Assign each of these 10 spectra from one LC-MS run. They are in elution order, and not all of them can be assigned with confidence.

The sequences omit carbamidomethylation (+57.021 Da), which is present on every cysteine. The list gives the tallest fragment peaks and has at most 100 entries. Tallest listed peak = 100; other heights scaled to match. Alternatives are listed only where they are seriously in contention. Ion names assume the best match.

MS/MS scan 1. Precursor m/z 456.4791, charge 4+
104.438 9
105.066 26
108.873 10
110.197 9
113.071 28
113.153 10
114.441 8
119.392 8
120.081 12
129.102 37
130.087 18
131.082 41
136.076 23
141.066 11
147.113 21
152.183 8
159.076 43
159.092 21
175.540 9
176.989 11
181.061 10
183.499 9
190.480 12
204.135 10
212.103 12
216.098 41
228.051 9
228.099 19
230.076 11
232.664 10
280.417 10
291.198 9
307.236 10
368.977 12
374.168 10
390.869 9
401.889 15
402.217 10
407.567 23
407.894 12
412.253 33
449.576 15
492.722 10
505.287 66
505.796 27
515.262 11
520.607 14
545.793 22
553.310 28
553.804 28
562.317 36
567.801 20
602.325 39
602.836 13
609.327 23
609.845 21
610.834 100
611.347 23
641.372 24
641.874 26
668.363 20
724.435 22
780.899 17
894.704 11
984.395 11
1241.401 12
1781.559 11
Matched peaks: y1 +K (147.113), y2 +G (204.135), y6 (724.435), y7++ +V (412.253), y8++ +W (505.287), y9++ +N (562.317), y10++ +P (610.834), y10+++ (407.567), b2 +GT (159.076), b4 +SQ (374.168), y1-H2O (129.102), y1-NH3 (130.087), y9-NH3++ (553.804), y10-NH3++ (602.325), y13-NH3++ (780.899), b2-H2O (141.066), b3-H2O (228.099), a2 (131.082), internal-PN (212.103), internal-SQ (216.098), internal-ND (230.076), Imm-W (159.092)
Leading candidate: GTSQNDPNWVVRHQGK
Estimated confidence: near certain, 99%
Alternatives: none
PTMs: none | Formula: C77H119N27O25 | Mass error: +0.1 ppm | Backbone bonds with an ion: 9 of 15 | Source protein: Thrombospondin-1 (THBS1, P07996)

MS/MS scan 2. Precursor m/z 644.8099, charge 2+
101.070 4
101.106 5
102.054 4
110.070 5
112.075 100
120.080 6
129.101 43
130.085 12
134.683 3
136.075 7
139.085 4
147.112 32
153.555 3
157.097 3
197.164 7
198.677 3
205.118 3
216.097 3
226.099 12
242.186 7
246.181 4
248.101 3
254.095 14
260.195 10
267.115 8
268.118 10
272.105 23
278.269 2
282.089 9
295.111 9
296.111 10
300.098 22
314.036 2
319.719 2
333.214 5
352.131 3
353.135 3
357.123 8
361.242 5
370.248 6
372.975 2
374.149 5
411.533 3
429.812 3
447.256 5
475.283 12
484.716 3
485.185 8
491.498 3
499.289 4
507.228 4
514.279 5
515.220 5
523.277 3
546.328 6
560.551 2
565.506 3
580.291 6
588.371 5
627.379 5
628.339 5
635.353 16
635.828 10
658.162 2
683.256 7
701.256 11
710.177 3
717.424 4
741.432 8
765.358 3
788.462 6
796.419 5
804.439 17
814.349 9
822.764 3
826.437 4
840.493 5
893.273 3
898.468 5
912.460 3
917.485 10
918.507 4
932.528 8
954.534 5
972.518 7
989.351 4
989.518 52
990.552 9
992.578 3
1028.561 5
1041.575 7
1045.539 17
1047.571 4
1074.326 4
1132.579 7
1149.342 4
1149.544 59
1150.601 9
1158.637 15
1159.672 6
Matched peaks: y1 +K (147.112), y2 +L (260.195), y3 +T (361.242), y4 +N (475.283), y5 +I (588.371), y6 +E (717.424), y7 +S (804.439), y9 +GQ (989.518), y10 +C (1149.544), b2 +(+42.01)-PC (300.098), b3 +G (357.123), b4 +Q (485.185), b6 +SE (701.256), b7 +I (814.349), y1-H2O (129.101), y1-NH3 (130.085), y2-H2O (242.186), b2-H2O (282.089), b6-H2O (683.256), a1 (112.075), a2 (272.105), internal-QS (216.097), Imm-Q (101.070), Imm-K (101.106), Imm-E (102.054)
Leading candidate: (+42.01)-PCGQSEINTLK
Estimated confidence: near certain, 99%
Alternatives: none
PTMs: acetylation on the N-terminus | Formula: C53H89N15O20S | Mass error: -5.9 ppm | Backbone bonds with an ion: 10 of 10 | Source protein: Proline-serine-threonine phosphatase-interacting protein 2 (PSTPIP2, Q9H939)

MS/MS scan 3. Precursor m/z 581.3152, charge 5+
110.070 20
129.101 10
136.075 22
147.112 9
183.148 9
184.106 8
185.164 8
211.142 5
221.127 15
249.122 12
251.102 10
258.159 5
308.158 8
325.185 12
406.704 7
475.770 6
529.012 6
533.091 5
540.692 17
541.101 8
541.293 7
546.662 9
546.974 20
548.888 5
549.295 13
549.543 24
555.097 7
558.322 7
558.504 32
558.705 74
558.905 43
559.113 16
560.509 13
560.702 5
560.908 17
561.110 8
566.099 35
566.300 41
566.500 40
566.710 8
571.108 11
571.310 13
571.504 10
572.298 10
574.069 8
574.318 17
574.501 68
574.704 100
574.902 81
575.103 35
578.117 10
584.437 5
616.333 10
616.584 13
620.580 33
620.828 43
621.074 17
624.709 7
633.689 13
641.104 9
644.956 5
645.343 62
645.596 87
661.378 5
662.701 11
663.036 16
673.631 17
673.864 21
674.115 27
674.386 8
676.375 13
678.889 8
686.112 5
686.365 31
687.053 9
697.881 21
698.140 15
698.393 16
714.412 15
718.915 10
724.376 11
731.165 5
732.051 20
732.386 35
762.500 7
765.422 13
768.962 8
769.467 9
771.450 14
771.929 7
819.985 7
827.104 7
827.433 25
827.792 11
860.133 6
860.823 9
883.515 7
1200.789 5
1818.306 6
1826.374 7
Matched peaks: y1 +K (147.112), y12++ (718.915), y14+++ +HV (558.322), y16+++ +PE (633.689), y17+++ +S (662.701), y18+++ +A (686.365), y19+++ +H (732.051), y21+++ +WV (827.104), y22+++ +V (860.133), y24^5 +PL (558.504), b3 +NPL (325.185), y1-H2O (129.101), b3-NH3 (308.158), a2 (184.106), Imm-H (110.070), Imm-Y (136.075), y24^5 iso1 (558.705), y24^5 iso2 (558.905), y17+++ iso1 (663.036), y19+++ iso1 (732.386)
Leading candidate: NPLVWVHASPEHVVVTRNRRSSAYK
Estimated confidence: very likely, 90%
Alternatives: none
PTMs: none | Formula: C129H204N42O35 | Mass error: -2.7 ppm | Backbone bonds with an ion: 10 of 24 | Source protein: Inter-alpha-trypsin inhibitor heavy chain H4 (ITIH4, Q14624)

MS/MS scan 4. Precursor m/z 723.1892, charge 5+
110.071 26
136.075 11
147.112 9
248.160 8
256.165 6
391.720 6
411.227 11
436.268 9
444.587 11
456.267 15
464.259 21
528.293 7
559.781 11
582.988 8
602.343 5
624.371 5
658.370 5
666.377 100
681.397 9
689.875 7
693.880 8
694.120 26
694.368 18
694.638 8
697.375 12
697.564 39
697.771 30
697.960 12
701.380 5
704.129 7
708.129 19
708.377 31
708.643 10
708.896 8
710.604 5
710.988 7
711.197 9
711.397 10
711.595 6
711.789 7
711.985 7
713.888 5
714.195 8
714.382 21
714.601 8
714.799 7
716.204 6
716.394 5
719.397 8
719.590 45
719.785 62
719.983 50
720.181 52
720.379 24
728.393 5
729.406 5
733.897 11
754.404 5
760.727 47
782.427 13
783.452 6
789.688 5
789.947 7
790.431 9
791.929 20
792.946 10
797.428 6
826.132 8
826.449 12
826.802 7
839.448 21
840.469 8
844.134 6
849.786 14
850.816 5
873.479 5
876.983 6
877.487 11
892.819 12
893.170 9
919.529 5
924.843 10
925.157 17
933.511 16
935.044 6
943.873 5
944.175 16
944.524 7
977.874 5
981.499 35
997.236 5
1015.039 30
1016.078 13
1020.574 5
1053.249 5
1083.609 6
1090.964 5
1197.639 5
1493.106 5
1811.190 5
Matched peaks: y1 +K (147.112), y12++ (666.377), y12+++ (444.587), y14++ +HN (791.929), y14+++ (528.293), y15++ +Y (873.479), y22+++ (849.786), y24+++ +PQ (924.843), b3 +RWL (456.267), b5 +PA (624.371), b7 +GT (782.427), b7++ (391.720), b8 +G (839.448), b16++ (876.983), b17++ +I (933.511), b18++ +Y (1015.039), b20+++ +HN (760.727), b8-H2O++ (411.227), b11-NH3++ (559.781), b14-H2O++ (754.404), prec-H2O^5 (719.397), prec-NH3^5 (719.590), internal-VVG (256.165), Imm-H (110.071), Imm-Y (136.075), prec-NH3^5 iso1 (719.785), prec-NH3^5 iso2 (719.983), prec-NH3^5 iso3 (720.181), b16++ iso1 (877.487)
Leading candidate: RWLPAGTGPQAFSRVQIYHNPTANSFRVVGRK selected as M+1
Estimated confidence: very likely, 90%
Alternatives: none
PTMs: none | Formula: C163H252N52O42 | Backbone bonds with an ion: 10 of 31 | Source protein: Vasodilator-stimulated phosphoprotein (VASP, P50552)

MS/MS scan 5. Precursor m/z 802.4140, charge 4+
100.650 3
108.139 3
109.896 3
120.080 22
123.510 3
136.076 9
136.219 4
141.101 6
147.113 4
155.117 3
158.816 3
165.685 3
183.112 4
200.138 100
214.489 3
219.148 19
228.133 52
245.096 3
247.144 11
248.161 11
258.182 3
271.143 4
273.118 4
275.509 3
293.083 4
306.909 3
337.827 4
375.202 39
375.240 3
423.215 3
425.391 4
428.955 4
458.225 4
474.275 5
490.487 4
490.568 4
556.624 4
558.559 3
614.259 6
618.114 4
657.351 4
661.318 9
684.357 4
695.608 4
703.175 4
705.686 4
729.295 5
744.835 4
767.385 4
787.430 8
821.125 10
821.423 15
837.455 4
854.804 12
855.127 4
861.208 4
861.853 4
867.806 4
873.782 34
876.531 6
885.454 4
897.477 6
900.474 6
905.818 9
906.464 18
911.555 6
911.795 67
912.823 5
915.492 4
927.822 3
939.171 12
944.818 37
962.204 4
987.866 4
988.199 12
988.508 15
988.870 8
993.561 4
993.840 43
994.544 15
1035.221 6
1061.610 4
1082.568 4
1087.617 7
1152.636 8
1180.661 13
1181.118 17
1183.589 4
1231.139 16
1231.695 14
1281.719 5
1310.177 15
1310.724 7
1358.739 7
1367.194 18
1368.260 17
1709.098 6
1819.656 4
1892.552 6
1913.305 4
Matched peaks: y1 +K (147.113), y2 +T (248.161), y22++ (1231.139), y24++ +GT (1310.177), y24+++ (873.782), y25++ +N (1367.194), y25+++ (911.795), y26+++ +V (944.818), y27+++ +F (993.840), b2 +NI (228.133), b3 +F (375.202), b4 +V (474.275), a2 (200.138), internal-FV-CO (219.148), internal-FV (247.144), internal-NGT (273.118), Imm-F (120.080)
Leading candidate: NIFVNGTTGEGLSLSVSERRQVAEEWVTK
Estimated confidence: very likely, 90%
Alternatives: none
PTMs: none | Formula: C139H224N40O47 | Mass error: -3.1 ppm | Backbone bonds with an ion: 7 of 28 | Source protein: N-acetylneuraminate lyase (NPL, Q9BXD5)

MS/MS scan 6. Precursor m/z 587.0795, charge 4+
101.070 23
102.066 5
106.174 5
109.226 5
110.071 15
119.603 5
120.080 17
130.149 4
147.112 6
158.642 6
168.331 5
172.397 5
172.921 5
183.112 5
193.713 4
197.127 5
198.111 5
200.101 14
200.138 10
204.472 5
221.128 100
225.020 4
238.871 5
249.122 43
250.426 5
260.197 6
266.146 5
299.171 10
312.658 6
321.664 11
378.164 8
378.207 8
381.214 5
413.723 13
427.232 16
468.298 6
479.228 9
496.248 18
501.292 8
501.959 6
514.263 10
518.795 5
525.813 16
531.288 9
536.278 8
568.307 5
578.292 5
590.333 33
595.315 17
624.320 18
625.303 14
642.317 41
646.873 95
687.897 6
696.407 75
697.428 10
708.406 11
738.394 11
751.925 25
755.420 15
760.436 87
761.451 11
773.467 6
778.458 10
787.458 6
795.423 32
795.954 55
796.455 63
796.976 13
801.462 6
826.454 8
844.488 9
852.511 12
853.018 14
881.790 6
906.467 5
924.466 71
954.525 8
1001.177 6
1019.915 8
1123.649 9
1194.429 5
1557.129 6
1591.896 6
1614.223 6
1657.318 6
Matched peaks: y1 +K (147.112), y2 +L (260.197), y4 +AH (468.298), y9++ (525.813), y10++ +E (590.333), y11++ +L (646.873), y12++ +V (696.407), y13++ +Q (760.436), y14++ +A (795.954), y15++ +I (852.511), b3 +QGL (299.171), b4 +Q (427.232), b5 +S (514.263), b6 +Q (642.317), b8 +IA (826.454), y12-NH3++ (687.897), y13-NH3++ (751.925), y14-NH3++ (787.458), b5-H2O (496.248), b6-H2O (624.320), b6-NH3 (625.303), a1 (101.070), internal-AQ (200.101), Imm-H (110.071), y14++ iso1 (796.455), y15++ iso1 (853.018)
Leading candidate: QGLQSQIAQVLEGRQQLAHLK
Estimated confidence: near certain, 99%
Alternatives: none
PTMs: none | Formula: C101H173N33O31 | Mass error: -3.7 ppm | Backbone bonds with an ion: 13 of 20 | Source protein: Nestin (NES, P48681)

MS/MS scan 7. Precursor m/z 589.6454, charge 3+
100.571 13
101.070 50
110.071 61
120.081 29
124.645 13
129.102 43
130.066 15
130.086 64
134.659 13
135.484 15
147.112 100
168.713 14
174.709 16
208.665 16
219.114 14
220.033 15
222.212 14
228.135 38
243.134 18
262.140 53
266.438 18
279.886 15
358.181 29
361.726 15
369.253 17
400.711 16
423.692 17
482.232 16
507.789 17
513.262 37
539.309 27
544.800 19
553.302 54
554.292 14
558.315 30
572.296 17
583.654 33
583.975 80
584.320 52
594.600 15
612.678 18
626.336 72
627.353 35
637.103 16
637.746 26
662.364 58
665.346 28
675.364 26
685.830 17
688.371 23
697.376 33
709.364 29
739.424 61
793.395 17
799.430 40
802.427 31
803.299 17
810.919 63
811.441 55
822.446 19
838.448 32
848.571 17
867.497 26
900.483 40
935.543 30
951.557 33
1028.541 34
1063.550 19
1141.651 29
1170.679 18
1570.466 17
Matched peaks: y1 +K (147.112), y2 +D (262.140), b3 +(+42.01)-RQW (513.262), b4 +L (626.336), b5 +L (739.424), b6 +Q (867.497), b8++ +TH (553.302), b12++ (810.919), y1-H2O (129.102), y1-NH3 (130.086), prec-H2O+++ (583.654), prec-NH3+++ (583.975), Imm-Q (101.070), Imm-H (110.071)
Leading candidate: (+42.01)-RQWLLQTHWTLDK
Estimated confidence: near certain, 99%
Alternatives: none
PTMs: acetylation on the N-terminus | Formula: C82H123N23O21 | Mass error: -6.8 ppm | Backbone bonds with an ion: 7 of 12 | Source protein: Fermitin family homolog 3 (FERMT3, Q86UX7)

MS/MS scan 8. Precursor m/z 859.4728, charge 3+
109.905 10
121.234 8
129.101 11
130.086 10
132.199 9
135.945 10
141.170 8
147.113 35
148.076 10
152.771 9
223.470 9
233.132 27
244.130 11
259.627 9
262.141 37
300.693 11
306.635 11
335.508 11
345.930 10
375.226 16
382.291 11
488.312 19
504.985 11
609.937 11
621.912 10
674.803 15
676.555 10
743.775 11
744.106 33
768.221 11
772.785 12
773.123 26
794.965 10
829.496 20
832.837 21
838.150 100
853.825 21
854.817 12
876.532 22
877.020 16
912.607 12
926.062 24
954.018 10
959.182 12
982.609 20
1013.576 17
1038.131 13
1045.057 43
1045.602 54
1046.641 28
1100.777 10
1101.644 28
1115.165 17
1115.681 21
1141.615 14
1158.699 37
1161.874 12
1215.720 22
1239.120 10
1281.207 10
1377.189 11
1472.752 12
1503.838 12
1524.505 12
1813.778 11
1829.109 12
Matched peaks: y1 +K (147.113), y2 +D (262.141), y3 +L (375.226), y4 +L (488.312), y7 +ILD (829.496), b19++ (1045.057), y1-H2O (129.101), y1-NH3 (130.086), y2-H2O (244.130), a2 (233.132), prec-CH4SO+++ (838.150)
Leading candidate: M(+15.99)LSHQLVSQPGLNRGLILDLLDK
Estimated confidence: toss-up, 60%
Alternatives: none

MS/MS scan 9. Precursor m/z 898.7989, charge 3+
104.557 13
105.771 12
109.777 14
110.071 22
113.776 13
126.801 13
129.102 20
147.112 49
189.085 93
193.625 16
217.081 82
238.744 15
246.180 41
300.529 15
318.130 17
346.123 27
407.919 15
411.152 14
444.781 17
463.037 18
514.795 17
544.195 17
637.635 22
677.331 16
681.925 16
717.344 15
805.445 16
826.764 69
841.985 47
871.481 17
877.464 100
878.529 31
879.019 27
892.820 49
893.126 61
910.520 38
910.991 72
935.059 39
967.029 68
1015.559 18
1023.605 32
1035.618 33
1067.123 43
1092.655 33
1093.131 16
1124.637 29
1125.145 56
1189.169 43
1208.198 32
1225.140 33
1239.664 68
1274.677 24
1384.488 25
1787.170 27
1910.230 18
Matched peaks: y1 +K (147.112), y2 +V (246.180), y14++ (841.985), y16++ +LH (967.029), y21++ (1239.664), y21+++ (826.764), b2 +SE (217.081), b3 +T (318.130), y1-H2O (129.102), b5-H2O (544.195), a2 (189.085), prec-CH4SO+++ (877.464), prec-NH3+++ (893.126), internal-TED (346.123), Imm-H (110.071)
Leading candidate: SETEDSILHQLFIVRFLGSM(+15.99)EVK
Estimated confidence: very likely, 90%
Alternatives: none
PTMs: oxidation on M20 | Formula: C120H192N30O38S | Mass error: +0.5 ppm | Backbone bonds with an ion: 6 of 22 | Source protein: DCC-interacting protein 13-alpha (APPL1, Q9UKG1)

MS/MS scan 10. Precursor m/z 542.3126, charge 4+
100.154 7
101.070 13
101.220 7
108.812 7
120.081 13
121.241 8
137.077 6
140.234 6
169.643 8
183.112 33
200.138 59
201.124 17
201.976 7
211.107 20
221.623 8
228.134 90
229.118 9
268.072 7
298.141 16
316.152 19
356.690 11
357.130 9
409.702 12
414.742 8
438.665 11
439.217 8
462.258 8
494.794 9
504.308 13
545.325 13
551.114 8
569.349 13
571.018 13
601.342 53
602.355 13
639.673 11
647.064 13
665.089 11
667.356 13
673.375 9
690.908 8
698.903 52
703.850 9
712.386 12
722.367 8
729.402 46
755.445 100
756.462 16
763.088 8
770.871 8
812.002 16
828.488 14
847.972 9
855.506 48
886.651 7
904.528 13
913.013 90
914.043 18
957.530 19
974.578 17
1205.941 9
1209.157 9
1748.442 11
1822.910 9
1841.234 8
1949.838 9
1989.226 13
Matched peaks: y6 (601.342), y7 +Q (729.402), y8++ +V (414.742), y13++ (698.903), y14++ +I (755.445), y15++ +I (812.002), y16++ +S (855.506), y17++ +D (913.013), b2 +LN (228.134), y7-NH3 (712.386), y7-NH3++ (356.690), b2-NH3 (211.107), b4-NH3 (439.217), a2 (200.138), internal-SI-H2O (183.112), internal-SI (201.124), internal-LD (229.118), internal-LDS-H2O (298.141), internal-LDS (316.152), Imm-Q (101.070)
Leading candidate: LNLDSIIGRLLEVQGSRPGK selected as M+1
Estimated confidence: very likely, 90%
Alternatives: none
PTMs: none | Formula: C94H165N29O29 | Backbone bonds with an ion: 9 of 19 | Source protein: Serine/threonine-protein phosphatase PP1-alpha catalytic subunit (PPP1CA, P62136)

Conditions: Species: Homo sapiens. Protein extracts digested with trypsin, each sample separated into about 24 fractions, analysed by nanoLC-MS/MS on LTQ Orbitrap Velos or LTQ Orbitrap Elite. The proteins were cleaved with trypsin. Peptides were fragmented with HCD.